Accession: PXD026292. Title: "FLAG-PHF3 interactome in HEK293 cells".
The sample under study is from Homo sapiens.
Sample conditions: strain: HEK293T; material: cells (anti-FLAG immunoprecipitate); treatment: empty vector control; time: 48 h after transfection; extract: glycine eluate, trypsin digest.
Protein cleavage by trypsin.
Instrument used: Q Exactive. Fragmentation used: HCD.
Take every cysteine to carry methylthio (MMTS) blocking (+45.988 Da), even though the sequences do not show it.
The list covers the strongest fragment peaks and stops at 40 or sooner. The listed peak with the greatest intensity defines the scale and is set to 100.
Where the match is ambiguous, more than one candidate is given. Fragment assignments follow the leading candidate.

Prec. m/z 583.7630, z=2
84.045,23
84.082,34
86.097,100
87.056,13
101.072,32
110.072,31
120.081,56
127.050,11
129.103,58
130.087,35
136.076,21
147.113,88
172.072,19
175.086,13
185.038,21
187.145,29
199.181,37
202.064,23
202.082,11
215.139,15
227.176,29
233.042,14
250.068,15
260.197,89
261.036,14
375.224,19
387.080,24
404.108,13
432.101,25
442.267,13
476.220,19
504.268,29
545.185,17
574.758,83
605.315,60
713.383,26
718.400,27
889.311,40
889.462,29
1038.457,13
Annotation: 84.045 [Imm-E-H2O], 84.082 [Imm-K-NH3], 86.097 [Imm-L/I], 87.056 [Imm-N], 101.072 [a1], 129.103 [y1-H2O], 130.087 [y1-NH3], 147.113 [y1], 172.072 [int GN], 187.145 [int LT-CO], 215.139 [int LT], 250.068 [a2], 260.197 [y2], 261.036 [b2-NH3], 375.224 [y3], 432.101 [b4-NH3], 504.268 [y4], 545.185 [b5-NH3], 574.758 [precursor-H2O++], 605.315 [y5], 718.400 [y6], 889.311 [b8-H2O], 889.462 [y8], 1038.457 [y9]
Match: QCGNLTEDLK (very strong)
Molecular formula: C46H79N13O18S2
Monoisotopic mass: 1165.5107 Da
Explained intensity: 71%
Cleavages seen: 8 of 9
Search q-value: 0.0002
Protein match: Kinesin-like protein KIF11 (KIF11, P52732)
Position in protein: 703-712
Protein's organism: Homo sapiens